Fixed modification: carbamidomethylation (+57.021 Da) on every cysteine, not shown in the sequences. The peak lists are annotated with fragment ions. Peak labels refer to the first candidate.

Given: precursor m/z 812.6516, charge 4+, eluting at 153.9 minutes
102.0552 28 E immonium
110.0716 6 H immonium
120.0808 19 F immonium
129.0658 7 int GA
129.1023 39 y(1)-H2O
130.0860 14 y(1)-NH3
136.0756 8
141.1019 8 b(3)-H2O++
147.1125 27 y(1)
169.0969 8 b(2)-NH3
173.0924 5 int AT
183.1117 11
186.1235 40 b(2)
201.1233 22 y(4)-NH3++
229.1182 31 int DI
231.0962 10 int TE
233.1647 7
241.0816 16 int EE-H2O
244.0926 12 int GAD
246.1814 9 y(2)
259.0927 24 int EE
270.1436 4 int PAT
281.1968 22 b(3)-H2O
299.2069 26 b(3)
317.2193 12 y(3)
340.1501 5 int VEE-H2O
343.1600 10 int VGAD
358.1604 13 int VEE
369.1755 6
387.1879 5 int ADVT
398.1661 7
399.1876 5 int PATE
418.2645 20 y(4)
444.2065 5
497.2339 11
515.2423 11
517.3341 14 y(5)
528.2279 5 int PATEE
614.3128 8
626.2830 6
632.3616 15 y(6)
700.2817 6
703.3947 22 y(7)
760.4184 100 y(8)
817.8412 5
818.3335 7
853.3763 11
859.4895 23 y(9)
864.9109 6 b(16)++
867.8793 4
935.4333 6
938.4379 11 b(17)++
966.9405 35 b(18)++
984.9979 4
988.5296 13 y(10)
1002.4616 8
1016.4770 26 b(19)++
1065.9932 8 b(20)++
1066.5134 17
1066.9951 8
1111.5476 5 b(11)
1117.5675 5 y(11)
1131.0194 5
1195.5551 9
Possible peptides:
- GKIPATEEGDIFGHEFM(ox)GVVEEVGADVTAVK (confidence 0.99)
Theoretical neutral mass: 3246.5755 Da | Intensity explained: 81% | Cleavages seen: 18 of 30 | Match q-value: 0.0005 | Order not shown by the fragments: G1-K2, P4-I11, F12-F16

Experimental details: Proteins were subjected to digestion with trypsin. Run on Q Exactive, fragmented with HCD.